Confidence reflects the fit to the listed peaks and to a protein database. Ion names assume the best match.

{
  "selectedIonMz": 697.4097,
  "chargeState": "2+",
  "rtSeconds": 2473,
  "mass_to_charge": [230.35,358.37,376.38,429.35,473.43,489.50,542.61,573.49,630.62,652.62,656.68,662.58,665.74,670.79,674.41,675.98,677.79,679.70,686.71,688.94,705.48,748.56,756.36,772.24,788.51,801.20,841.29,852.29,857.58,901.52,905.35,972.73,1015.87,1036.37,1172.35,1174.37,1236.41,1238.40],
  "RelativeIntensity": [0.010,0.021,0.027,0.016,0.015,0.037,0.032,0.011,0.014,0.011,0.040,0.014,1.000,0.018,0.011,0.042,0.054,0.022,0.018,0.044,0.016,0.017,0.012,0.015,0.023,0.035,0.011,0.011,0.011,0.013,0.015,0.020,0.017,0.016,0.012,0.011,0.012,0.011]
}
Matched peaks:
| m/z | ion |
|---|---|
| 376.38 | y1 +K(+229.16) |
| 489.50 | y2 +L |
| 542.61 | b3 +(+229.16)-QAL |
Call: (+229.16)-QALM(+15.99)SELK(+229.16)
Est. probability: 90%
Modified residues: a TMT 6/10/11-plex tag on the N-terminus, oxidation on M4 and a TMT 6/10/11-plex tag on K8
Formula: C55[13C]8H110N12[15N]2O18S
Monoisotopic mass: 1392.8052 Da
Backbone bonds with an ion: 3 of 7
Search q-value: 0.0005

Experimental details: Sample: Homo sapiens. The study tests whether modulating Wnt signalling (WNT3A, WNT4, WNT5A, WNT5B, WNT5A plus WNT5B, or the tankyrase inhibitor G007-LK) helps hiPSC-derived stage 7 insulin-producing cells mature toward adult human islets. Cells from three hiPSC lines at stages S6, S7 day 7, S7 day 14 and Wnt-modulated S7 cells, together with pooled adult human islets, were compared by TMT 11-plex global proteomics. Each LC-MS run is one basic-pH fraction of a multiplexed pool, so each run holds all conditions. Proteins were subjected to digestion with trypsin. Instrument used: Orbitrap Fusion. Fragmentation used: CID. Fragment m/z values are accurate only to about 0.5.